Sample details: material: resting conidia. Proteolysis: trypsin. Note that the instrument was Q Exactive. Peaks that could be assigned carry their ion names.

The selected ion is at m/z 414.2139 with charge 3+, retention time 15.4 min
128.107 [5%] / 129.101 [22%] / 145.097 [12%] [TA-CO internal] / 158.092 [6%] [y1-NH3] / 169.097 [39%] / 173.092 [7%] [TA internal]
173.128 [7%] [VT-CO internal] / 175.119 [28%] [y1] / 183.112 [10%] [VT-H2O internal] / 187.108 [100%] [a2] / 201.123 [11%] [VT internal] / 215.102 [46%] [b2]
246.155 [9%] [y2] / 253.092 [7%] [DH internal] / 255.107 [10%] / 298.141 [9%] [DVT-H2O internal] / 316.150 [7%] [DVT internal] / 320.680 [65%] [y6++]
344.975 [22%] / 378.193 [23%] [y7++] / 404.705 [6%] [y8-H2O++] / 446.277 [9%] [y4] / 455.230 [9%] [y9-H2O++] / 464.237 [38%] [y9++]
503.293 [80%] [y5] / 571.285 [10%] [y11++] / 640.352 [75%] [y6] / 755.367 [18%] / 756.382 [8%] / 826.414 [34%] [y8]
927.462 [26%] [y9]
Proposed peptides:
- VDVTADHGTVAR, probability 0.99
Modified residues: none | Molecular formula: C51H85N17O19 | Precursor mass error: -0.7 ppm | Matched intensity: 84% | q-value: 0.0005 | Source protein: Probable beta-glucosidase L (bglL, Q4WGT3) | Measured neutral mass: 1239.620 Da